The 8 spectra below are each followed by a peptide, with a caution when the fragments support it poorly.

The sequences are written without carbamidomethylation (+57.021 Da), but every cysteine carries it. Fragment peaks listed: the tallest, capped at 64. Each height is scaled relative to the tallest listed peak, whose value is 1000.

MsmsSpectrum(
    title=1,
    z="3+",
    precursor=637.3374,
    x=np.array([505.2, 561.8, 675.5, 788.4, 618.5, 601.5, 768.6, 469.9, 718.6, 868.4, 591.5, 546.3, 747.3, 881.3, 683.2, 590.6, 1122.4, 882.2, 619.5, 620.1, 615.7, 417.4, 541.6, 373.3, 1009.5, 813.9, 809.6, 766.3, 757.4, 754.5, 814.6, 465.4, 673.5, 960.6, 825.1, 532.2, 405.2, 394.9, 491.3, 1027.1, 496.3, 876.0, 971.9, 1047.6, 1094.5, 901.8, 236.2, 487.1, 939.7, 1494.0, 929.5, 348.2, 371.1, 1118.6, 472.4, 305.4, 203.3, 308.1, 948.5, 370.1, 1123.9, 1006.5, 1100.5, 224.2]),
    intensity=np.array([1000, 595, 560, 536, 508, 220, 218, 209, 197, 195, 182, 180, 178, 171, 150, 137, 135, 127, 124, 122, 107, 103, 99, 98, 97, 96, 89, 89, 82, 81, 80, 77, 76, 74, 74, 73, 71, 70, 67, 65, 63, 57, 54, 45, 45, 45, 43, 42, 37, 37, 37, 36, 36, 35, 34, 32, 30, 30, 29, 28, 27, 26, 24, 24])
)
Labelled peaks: 394.9 -> y6++ | 417.4 -> y3 | 469.9 -> b7++ | 487.1 -> y8++ | 496.3 -> b8-H2O++ | 505.2 -> b8++ | 546.3 -> y4 | 561.8 -> b9++ | 615.7 -> y10++ | 618.5 -> b10++ | 675.5 -> y5 | 683.2 -> b11++ | 747.3 -> b12++ | 757.4 -> y12++ | 788.4 -> y6 | 813.9 -> y13++ | 868.4 -> b14++ | 1009.5 -> b8 | 1100.5 -> y9 | 1122.4 -> b9
Best candidate: [+26.0157]-EQLRQEQALLEEIER
Reliability: likely, 80%
Could also be: none of these (long shot, 20%)
Neutral mass: 1908.990 Da

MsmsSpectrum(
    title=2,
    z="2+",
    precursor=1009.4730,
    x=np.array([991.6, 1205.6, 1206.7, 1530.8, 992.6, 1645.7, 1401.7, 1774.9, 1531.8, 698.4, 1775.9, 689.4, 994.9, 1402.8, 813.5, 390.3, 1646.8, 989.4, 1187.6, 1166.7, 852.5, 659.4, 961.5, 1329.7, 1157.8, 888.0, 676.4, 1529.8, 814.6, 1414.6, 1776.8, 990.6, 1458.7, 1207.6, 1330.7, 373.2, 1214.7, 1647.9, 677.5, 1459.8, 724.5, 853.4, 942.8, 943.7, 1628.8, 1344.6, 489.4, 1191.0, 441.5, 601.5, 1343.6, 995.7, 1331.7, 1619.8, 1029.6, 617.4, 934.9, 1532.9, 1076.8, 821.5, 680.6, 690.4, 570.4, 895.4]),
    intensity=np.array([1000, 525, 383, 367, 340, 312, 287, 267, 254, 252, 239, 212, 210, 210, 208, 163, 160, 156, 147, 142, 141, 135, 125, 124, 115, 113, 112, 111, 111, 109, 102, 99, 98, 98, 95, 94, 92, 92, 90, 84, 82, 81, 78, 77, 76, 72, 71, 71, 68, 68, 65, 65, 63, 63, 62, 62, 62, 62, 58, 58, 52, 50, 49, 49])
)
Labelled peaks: 373.2 -> y3 | 390.3 -> b3 | 489.4 -> b4 | 617.4 -> y5 | 689.4 -> b6 | 690.4 -> b6 iso1 | 698.4 -> y6-H2O | 813.5 -> y7 | 814.6 -> y7 iso1 | 852.5 -> b7 | 853.4 -> b7 iso1 | 989.4 -> b8 | 1029.6 -> y9 | 1166.7 -> y10 | 1187.6 -> b10-H2O | 1205.6 -> b10 | 1206.7 -> b10 iso1 | 1329.7 -> y11 | 1330.7 -> y11 iso1 | 1401.7 -> b12 | 1402.8 -> b12 iso1 | 1458.7 -> y12 | 1459.8 -> y12 iso1 | 1529.8 -> y13 | 1530.8 -> b13 | 1531.8 -> b13 iso1 | 1628.8 -> y14 | 1645.7 -> b14 | 1646.8 -> b14 iso1 | 1774.9 -> b15 | 1775.9 -> b15 iso1
Best candidate: [+26.0157]-SLYVAEYHSEPVEDEKP
Reliability: very likely, 90%
Protein: Probable ATP-dependent RNA helicase DDX6 (DDX6, P26196)
Neutral mass: 2016.931 Da
Order taken from the database: S1-Y3, S9-E10, P11-V12, K16-P17

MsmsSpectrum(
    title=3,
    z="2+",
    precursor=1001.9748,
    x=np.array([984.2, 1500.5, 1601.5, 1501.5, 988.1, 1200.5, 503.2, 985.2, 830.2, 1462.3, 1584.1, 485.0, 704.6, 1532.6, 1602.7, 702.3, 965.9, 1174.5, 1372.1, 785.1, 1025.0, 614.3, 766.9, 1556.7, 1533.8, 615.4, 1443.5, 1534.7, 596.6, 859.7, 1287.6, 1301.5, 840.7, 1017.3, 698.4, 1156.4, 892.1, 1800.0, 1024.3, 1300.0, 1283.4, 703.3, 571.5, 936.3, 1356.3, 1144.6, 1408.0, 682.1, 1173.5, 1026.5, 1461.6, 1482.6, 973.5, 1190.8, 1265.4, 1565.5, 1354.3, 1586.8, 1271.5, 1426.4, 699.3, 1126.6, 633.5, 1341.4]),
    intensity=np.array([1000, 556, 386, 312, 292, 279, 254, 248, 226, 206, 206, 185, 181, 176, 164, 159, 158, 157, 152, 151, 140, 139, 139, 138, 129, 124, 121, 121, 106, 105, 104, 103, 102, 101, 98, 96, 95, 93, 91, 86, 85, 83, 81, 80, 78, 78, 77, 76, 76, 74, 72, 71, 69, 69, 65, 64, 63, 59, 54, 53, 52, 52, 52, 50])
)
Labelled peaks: 503.2 -> y5 | 702.3 -> y7 | 703.3 -> y7 iso1 | 766.9 -> y16++ | 785.1 -> b9-H2O | 830.2 -> y8 | 988.1 -> b11 | 1126.6 -> y11-NH3 | 1156.4 -> b13-NH3 | 1173.5 -> b13 | 1200.5 -> y12 | 1283.4 -> b14-H2O | 1287.6 -> y13 | 1301.5 -> b14 | 1354.3 -> b15-H2O | 1356.3 -> y14-H2O | 1443.5 -> y15-H2O | 1461.6 -> y15 | 1482.6 -> b16-H2O | 1500.5 -> b16 | 1501.5 -> b16 iso1 | 1532.6 -> y16 | 1601.5 -> b17 | 1602.7 -> b17 iso1
Best candidate: AAQQ[+0.9840]AASSSGQGQQAQTPTGK
Reliability: toss-up, 55%
Could also be: AAQ[+0.9840]QAASSSGQGQQAQTPTGK (toss-up, 40%)
Too few site-determining ions to place the modification firmly.
Protein: Casein kinase I isoform alpha (CSNK1A1, P48729)
Neutral mass: 2001.935 Da

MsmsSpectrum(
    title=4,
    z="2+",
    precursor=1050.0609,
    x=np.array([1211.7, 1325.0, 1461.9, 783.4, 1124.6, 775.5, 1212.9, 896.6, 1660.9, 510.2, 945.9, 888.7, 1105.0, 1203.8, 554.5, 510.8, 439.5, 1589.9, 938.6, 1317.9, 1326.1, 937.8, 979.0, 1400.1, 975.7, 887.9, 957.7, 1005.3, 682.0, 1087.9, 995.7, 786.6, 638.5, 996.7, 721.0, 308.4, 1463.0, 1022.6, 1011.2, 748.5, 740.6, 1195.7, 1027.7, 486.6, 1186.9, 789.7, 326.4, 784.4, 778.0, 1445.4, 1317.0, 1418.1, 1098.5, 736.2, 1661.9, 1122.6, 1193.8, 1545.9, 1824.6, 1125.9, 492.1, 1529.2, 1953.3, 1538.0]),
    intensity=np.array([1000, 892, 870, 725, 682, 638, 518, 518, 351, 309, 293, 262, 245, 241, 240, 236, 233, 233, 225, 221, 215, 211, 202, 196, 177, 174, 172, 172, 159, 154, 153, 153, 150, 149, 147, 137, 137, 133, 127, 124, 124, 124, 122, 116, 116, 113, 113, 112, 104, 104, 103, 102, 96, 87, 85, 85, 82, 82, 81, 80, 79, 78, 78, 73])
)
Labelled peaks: 308.4 -> b3-H2O | 326.4 -> b3 | 439.5 -> b4 or y3 | 510.2 -> b5 | 554.5 -> y4 | 638.5 -> b6 | 775.5 -> b7 | 783.4 -> y6 | 784.4 -> y6 iso1 | 887.9 -> y15++ | 888.7 -> b8 | 896.6 -> y7 | 957.7 -> b9-H2O | 975.7 -> b9 | 995.7 -> y8 | 1105.0 -> b10 | 1124.6 -> y9 | 1186.9 -> b11-NH3 | 1203.8 -> b11 | 1211.7 -> y10 | 1317.0 -> b12 | 1325.0 -> y11 | 1326.1 -> y11 iso1 | 1400.1 -> b13-H2O | 1418.1 -> b13 | 1461.9 -> y12 | 1463.0 -> y12 iso1 | 1529.2 -> b14-NH3 | 1545.9 -> b14 | 1589.9 -> y13 | 1660.9 -> y14 | 1661.9 -> y14 iso1
Best candidate: [+26.0157]-VVTLAQHISEVITQDYTR
Reliability: likely, 75%
Could also be: none of these (long shot, 25%)
Neutral mass: 2098.107 Da

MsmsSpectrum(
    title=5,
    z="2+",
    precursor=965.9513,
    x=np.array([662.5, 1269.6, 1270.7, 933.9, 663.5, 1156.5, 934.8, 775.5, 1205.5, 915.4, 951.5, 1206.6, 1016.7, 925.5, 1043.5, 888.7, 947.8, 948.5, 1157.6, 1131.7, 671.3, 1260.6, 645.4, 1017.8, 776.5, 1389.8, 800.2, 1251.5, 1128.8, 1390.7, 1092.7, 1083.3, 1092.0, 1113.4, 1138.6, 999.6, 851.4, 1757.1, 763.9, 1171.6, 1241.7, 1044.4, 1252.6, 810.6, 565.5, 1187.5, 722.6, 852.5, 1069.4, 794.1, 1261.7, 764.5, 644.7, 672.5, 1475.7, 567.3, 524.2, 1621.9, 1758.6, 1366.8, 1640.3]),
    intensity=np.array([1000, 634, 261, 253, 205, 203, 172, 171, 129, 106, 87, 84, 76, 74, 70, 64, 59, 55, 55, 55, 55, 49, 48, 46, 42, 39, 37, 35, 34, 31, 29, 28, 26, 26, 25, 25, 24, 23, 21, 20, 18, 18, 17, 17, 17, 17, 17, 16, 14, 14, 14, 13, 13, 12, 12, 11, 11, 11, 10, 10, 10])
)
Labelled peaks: 565.5 -> y4 | 645.4 -> y5-NH3 | 662.5 -> y5 | 663.5 -> y5 iso1 | 671.3 -> b6 | 672.5 -> b6 iso1 | 763.9 -> y12++ | 775.5 -> y6 | 776.5 -> y6 iso1 | 800.2 -> b7 | 888.7 -> y7 | 915.4 -> b8 | 999.6 -> y8-NH3 | 1016.7 -> y8 | 1017.8 -> y8 iso1 | 1043.5 -> b9 | 1044.4 -> b9 iso1 | 1131.7 -> y9 | 1138.6 -> b10-H2O | 1156.5 -> b10 | 1157.6 -> b10 iso1 | 1251.5 -> b11-H2O | 1260.6 -> y10 | 1261.7 -> y10 iso1 | 1269.6 -> b11 | 1270.7 -> b11 iso1 | 1389.8 -> y11 | 1390.7 -> y11 iso1 | 1757.1 -> b15
Best candidate: [+42.0106]-SGMSHEEDQLIPNLYR
Reliability: likely, 80%
Could also be: none of these (long shot, 20%)
Neutral mass: 1929.888 Da

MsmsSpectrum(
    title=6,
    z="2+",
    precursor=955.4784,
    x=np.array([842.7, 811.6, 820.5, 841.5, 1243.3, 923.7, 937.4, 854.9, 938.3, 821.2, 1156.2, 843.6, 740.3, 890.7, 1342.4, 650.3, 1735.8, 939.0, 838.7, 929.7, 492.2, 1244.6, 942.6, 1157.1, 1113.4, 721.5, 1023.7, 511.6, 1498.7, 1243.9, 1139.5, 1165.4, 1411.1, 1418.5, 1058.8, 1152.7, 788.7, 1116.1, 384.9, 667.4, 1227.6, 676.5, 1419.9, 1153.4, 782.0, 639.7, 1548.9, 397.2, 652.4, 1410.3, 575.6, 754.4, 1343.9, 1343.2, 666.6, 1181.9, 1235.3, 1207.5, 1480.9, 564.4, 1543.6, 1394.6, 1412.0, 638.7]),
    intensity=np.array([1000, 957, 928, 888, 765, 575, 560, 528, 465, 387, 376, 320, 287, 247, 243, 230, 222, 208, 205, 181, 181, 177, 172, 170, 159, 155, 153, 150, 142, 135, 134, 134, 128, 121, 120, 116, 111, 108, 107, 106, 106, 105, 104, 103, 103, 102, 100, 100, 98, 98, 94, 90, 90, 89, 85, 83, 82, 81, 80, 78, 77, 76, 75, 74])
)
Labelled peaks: 650.3 -> b7-NH3 | 667.4 -> b7 | 740.3 -> y6 | 754.4 -> b8 | 820.5 -> y14++ | 841.5 -> y7 | 1139.5 -> y9-NH3 | 1153.4 -> b11-NH3 | 1156.2 -> y9 | 1157.1 -> y9 iso1 | 1243.3 -> y10 | 1342.4 -> y11 | 1735.8 -> b16
Best candidate: GVNPSLVSW[+15.9949]LTTM[+31.9898]MGLR
Reliability: long shot, 20%
Could also be: GVNPSLVSW[+31.9898]LTTMM[+15.9949]GLR (long shot, 10%); none of these (likely, 70%)
Too few site-determining ions to place the modification firmly.
Neutral mass: 1908.942 Da

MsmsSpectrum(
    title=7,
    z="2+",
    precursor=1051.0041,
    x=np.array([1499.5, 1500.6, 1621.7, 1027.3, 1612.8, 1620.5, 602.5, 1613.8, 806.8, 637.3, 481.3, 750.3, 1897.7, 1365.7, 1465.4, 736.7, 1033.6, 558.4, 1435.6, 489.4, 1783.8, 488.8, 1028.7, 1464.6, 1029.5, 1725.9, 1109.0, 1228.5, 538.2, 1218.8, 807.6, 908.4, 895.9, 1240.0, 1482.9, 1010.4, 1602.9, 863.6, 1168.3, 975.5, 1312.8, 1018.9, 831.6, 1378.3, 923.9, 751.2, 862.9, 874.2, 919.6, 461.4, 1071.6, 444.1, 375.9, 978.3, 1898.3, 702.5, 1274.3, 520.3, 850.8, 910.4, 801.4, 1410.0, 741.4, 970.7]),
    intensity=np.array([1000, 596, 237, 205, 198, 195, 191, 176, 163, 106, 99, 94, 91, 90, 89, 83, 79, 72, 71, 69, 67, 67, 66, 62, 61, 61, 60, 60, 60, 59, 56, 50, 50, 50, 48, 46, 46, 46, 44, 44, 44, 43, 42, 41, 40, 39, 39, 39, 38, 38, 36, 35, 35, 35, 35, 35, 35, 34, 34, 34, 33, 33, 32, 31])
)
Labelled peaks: 481.3 -> y4 | 558.4 -> a5 | 637.3 -> y6 | 736.7 -> y7 | 975.5 -> b8 | 1010.4 -> y10-NH3 | 1027.3 -> y10 | 1365.7 -> b12 | 1464.6 -> b13 | 1602.9 -> b15-H2O | 1620.5 -> b15 | 1621.7 -> b15 iso1 | 1783.8 -> b16 | 1897.7 -> b17
Best candidate: DMIILPEM[+31.9898]VGSM[+15.9949]VGVYNGK
Reliability: toss-up, 60%
Could also be: DM[+31.9898]IILPEMVGSM[+15.9949]VGVYNGK (long shot, 25%); none of these (long shot, 15%)
Too few site-determining ions to place the modification firmly.
Protein: Small ribosomal subunit protein uS19 (RPS15, P62841)
Neutral mass: 2099.994 Da

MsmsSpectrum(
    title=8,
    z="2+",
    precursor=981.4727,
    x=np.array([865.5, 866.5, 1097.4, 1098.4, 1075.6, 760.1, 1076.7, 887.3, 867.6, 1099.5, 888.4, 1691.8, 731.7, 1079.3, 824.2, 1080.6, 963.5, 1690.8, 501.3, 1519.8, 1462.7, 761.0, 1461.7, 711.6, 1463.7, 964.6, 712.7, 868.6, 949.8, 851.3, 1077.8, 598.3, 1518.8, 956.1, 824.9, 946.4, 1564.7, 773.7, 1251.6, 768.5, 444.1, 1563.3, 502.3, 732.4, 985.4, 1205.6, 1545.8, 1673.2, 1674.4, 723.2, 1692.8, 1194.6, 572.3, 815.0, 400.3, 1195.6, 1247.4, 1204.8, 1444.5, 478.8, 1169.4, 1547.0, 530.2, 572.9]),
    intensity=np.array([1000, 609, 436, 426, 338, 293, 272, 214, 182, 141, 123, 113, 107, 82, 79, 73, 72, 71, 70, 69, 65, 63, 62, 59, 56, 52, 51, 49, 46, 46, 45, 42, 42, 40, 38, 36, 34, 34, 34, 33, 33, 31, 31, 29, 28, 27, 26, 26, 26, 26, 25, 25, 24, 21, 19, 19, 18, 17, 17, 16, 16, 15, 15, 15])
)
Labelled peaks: 400.3 -> y3 | 444.1 -> b4 | 598.3 -> b6 | 731.7 -> y13++ | 760.1 -> y14++ | 768.5 -> y7 | 865.5 -> y8 | 866.5 -> y8 iso1 | 887.3 -> b8 | 888.4 -> b8 iso1 | 1075.6 -> y10 | 1076.7 -> y10 iso1 | 1079.3 -> b10-H2O | 1097.4 -> b10 | 1194.6 -> b11 | 1195.6 -> b11 iso1 | 1251.6 -> b12 | 1518.8 -> y14 | 1545.8 -> b15-NH3 | 1690.8 -> b16
Best candidate: [+26.0157]-DSSQGPCEPLPGPLTQPR
Reliability: very likely, 90%
Protein: Protein transport protein Sec16A (SEC16A, O15027)
Neutral mass: 1960.931 Da
Order taken from the database: D1-Q4, C7-E8, P9-L10, P13-T15, P17-R18

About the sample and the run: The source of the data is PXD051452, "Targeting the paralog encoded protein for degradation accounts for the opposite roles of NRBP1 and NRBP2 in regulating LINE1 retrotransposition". The sample is from Homo sapiens. The study asks how the paralogous pseudokinases NRBP1 and NRBP2 regulate LINE1 retrotransposition. Endogenous NRBP1/2 was immunoprecipitated from MCF-7 cells with an antibody recognising both proteins and compared with a normal rabbit IgG control, in three replicates, to define the interactome. The sample was digested using trypsin. MS2 resolution: low (0.5 m/z tolerance).